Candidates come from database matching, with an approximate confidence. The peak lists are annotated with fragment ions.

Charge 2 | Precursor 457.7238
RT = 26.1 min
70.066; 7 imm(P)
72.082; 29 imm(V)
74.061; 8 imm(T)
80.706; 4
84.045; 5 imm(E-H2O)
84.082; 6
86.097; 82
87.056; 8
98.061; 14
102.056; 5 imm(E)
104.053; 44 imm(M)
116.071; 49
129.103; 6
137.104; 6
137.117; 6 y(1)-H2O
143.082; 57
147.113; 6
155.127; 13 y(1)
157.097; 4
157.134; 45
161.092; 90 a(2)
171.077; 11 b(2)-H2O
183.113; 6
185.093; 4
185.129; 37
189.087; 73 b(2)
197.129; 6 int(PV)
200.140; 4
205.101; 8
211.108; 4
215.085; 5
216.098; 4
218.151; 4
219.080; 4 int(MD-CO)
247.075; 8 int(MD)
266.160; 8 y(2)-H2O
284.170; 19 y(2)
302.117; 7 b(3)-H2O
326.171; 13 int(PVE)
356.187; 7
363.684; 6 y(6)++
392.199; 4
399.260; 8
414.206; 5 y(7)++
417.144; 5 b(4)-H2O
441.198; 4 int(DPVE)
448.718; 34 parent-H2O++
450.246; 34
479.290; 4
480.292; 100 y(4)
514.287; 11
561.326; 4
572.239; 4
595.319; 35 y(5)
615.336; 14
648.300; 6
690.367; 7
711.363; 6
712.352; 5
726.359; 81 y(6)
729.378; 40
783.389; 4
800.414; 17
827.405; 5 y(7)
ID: STMDPVEK[Label:13C(6)15N(2)]
Est. probability: 0.99
Not ruled out: n/a
Modifications: a heavy SILAC label on K8
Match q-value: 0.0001
Source protein: Heat shock 70 kDa protein cognate 4 (Hsc70-4, P11147)
Position in protein: 312-319
Organism: Drosophila melanogaster

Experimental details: The sample was prepared from Drosophila melanogaster. The sample: strain: S2R+; material: cells; silac mix: Hakai knockdown (heavy) vs lacZ control knockdown (light), forward. The digesting enzyme was trypsin. Precursors were fragmented using HCD; instrument: Q Exactive Plus.